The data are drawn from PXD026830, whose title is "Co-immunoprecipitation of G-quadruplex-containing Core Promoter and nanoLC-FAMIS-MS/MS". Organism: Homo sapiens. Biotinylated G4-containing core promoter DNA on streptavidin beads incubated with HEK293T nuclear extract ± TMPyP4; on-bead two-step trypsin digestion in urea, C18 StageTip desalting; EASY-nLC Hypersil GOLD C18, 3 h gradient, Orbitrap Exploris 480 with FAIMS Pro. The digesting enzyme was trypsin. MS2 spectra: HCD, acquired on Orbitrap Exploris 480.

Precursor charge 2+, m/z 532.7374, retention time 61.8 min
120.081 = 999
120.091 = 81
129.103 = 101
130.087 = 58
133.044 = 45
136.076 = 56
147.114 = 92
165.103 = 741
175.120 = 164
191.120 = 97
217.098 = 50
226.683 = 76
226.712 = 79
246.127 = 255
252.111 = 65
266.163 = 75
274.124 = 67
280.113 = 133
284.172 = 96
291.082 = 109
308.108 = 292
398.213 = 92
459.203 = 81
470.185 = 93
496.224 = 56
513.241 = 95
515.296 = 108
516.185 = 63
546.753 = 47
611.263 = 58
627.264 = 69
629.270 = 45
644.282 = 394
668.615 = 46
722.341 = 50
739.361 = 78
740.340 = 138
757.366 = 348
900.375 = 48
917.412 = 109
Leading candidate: FC(+57.02)IMDNHK
ID confidence: firm
Runners-up: none in contention
Mods: carbamidomethylation on C2 | Matched intensity: 66% | Backbone bonds with an ion: 7 of 7 | Source protein: DNA topoisomerase 1 (TOP1, P11387) | Protein positions: 340-347 | Protein's organism: Homo sapiens | Measured neutral mass: 1063.460 Da | Specificity: one end was not made by the enzyme
Matched peaks:
m/z 147.114: y1
m/z 284.172: y2
m/z 398.213: y3
m/z 513.241: y4
m/z 644.282: y5
m/z 757.366: y6
m/z 917.412: y7
m/z 459.203: y7(2+)
m/z 308.108: b2
m/z 129.103: y1-H2O
m/z 130.087: y1-NH3
m/z 266.163: y2-H2O
m/z 496.224: y4-NH3
m/z 627.264: y5-NH3
m/z 739.361: y6-H2O
m/z 740.340: y6-NH3
m/z 900.375: y7-NH3
m/z 280.113: a2
m/z 246.127: internal C(+57.02)I-CO
m/z 252.111: internal NH
m/z 274.124: internal C(+57.02)I
m/z 120.081: F immonium
m/z 133.044: C(cam) immonium